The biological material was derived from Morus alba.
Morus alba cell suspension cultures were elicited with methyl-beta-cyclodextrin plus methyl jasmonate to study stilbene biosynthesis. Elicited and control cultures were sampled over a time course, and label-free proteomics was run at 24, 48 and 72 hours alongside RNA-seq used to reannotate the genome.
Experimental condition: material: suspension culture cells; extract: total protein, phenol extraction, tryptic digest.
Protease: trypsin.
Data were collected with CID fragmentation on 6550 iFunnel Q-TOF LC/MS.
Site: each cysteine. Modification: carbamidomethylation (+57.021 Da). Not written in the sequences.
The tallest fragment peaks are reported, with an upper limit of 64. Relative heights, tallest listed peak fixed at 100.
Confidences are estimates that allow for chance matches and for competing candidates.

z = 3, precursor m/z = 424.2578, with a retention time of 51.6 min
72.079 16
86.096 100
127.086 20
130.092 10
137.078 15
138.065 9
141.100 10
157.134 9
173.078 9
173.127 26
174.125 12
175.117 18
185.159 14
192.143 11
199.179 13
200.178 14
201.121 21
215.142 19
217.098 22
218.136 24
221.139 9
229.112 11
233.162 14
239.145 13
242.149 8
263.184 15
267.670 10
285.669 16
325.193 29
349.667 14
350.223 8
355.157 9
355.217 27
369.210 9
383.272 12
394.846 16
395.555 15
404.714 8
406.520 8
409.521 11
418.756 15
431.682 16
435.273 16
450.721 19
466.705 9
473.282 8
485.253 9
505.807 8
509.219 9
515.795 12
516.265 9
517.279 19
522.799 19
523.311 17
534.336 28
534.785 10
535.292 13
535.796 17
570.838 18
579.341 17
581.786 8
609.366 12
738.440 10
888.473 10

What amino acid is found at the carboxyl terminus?
R, arginine.

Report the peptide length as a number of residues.
11 residues.

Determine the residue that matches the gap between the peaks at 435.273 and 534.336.
The observed gap, 99.063, agrees with the residue mass of valine (V), 99.068.

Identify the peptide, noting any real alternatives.
ILRPEGAVIFR
Reliability: very strong

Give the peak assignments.
mz,ion
72.079,V immonium
86.096,L/I immonium
175.117,y1
192.143,b3++
199.179,a2
218.136,y3++
267.670,y4++
325.193,b6-NH3++
355.157,PEGA internal
369.210,b7++
383.272,b3
418.756,b8++
435.273,y3
522.799,y9++
534.336,y4
570.838,y10-NH3++
579.341,y10++
609.366,b5
888.473,y8

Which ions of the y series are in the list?
y1, y3, y4, y8, y9 and y10.

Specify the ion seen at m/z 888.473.
What appears at m/z 888.473 is y8, namely the last 8 residues (PEGAVIFR), charge 1+.